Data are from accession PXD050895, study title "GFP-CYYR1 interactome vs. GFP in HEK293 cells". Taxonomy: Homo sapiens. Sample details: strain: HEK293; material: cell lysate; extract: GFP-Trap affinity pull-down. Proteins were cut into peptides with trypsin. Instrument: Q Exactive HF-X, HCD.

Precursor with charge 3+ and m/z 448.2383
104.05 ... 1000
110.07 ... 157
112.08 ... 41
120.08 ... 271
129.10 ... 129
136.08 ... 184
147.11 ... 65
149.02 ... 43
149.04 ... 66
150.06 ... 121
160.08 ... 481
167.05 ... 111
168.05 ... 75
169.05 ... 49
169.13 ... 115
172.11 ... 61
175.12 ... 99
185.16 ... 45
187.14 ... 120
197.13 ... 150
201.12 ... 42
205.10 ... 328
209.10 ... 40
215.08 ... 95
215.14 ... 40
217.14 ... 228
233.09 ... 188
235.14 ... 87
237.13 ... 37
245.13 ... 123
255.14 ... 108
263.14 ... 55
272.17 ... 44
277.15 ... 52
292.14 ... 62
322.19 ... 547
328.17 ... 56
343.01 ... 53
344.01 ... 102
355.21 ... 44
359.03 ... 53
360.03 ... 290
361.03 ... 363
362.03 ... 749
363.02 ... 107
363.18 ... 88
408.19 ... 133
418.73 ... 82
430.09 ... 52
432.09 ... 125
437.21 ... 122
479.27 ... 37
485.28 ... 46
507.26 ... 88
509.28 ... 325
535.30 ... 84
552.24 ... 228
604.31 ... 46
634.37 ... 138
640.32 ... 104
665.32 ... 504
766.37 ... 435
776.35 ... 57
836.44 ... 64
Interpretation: MLYVPVMPGHAK
Probability correct: 0.99
Chemical formula: C62H99N15O14S2; Error: -0.5 ppm; Share of listed intensity explained: 32%; Cleavages seen: 8 of 11; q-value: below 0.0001; Protein's organism: Homo sapiens; Order taken from the database: M1-L2, P8-G9, H10-A11
Peaks accounted for:
104.05 ... 1000 = M immonium
110.07 ... 157 = H immonium
112.08 ... 41 = ?
120.08 ... 271 = ?
129.10 ... 129 = y1-H2O
136.08 ... 184 = Y immonium
147.11 ... 65 = y1
149.02 ... 43 = ?
149.04 ... 66 = ?
150.06 ... 121 = ?
160.08 ... 481 = ?
167.05 ... 111 = ?
168.05 ... 75 = ?
169.05 ... 49 = ?
169.13 ... 115 = ?
172.11 ... 61 = ?
175.12 ... 99 = ?
185.16 ... 45 = ?
187.14 ... 120 = ?
197.13 ... 150 = ?
201.12 ... 42 = y2-NH3
205.10 ... 328 = ?
209.10 ... 40 = ?
215.08 ... 95 = ?
215.14 ... 40 = ?
217.14 ... 228 = a2
233.09 ... 188 = ?
235.14 ... 87 = ?
237.13 ... 37 = ?
245.13 ... 123 = b2
255.14 ... 108 = y5^2
263.14 ... 55 = ?
272.17 ... 44 = ?
277.15 ... 52 = ?
292.14 ... 62 = internal-PGH
322.19 ... 547 = ?
328.17 ... 56 = internal-PVM
343.01 ... 53 = ?
344.01 ... 102 = ?
355.21 ... 44 = y3
359.03 ... 53 = ?
360.03 ... 290 = ?
361.03 ... 363 = ?
362.03 ... 749 = ?
363.02 ... 107 = ?
363.18 ... 88 = internal-PGHA
408.19 ... 133 = b3
418.73 ... 82 = y8^2
430.09 ... 52 = ?
432.09 ... 125 = ?
437.21 ... 122 = ?
479.27 ... 37 = a4
485.28 ... 46 = ?
507.26 ... 88 = b4
509.28 ... 325 = y5
535.30 ... 84 = ?
552.24 ... 228 = ?
604.31 ... 46 = b5
634.37 ... 138 = ?
640.32 ... 104 = y6
665.32 ... 504 = ?
766.37 ... 435 = ?
776.35 ... 57 = ?
836.44 ... 64 = y8